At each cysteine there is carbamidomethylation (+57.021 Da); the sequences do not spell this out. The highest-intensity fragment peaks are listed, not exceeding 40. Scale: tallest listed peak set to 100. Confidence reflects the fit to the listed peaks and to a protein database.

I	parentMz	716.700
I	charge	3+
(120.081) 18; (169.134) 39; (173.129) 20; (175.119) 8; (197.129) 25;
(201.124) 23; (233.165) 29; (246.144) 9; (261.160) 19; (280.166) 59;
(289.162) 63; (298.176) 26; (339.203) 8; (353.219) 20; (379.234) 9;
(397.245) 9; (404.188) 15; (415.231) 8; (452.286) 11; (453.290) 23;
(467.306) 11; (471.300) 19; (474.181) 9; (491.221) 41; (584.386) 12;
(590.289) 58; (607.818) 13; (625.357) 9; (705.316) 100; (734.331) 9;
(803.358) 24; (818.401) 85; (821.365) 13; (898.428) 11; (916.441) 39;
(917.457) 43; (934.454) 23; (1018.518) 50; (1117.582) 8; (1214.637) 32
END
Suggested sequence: IFTAEGDSIPVTVLDVSDNR
Estimated probability: 0.99
Mods: none
Formula: C93H150N24O34
Matched intensity: 82%
Protein match: Large ribosomal subunit protein uL3 (rplC, Q2SU27)
Protein positions: 15-34
Species: Burkholderia thailandensis
Measured neutral mass: 2147.078 Da
Stretches of unproven order: I1-F2, T3-D7, T12-V13
Peak assignments: 120.081 = imm F, 169.134 = PV-CO internal, 173.129 = SI-CO internal, 175.119 = y1, 197.129 = PV internal, 201.124 = SI internal, 233.165 = a2, 261.160 = b2, 280.166 = SIP-H2O internal, 289.162 = y2, 298.176 = SIP internal, 397.245 = SIPV internal, 404.188 = y3, 415.231 = b4-H2O, 491.221 = y4, 590.289 = y5, 607.818 = y11 2+, 625.357 = PVTVLD internal, 705.316 = y6, 734.331 = b7, 803.358 = b8-H2O, 818.401 = y7, 821.365 = b8, 916.441 = b9-H2O, 934.454 = b9, 1018.518 = y9, 1117.582 = y10, 1214.637 = y11

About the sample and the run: Organisms in this study: Homo sapiens and Burkholderia thailandensis. Sample conditions: extract: total lysate (input); fraction: gel band 9. The digestion used trypsin. Acquisition was done on Q Exactive.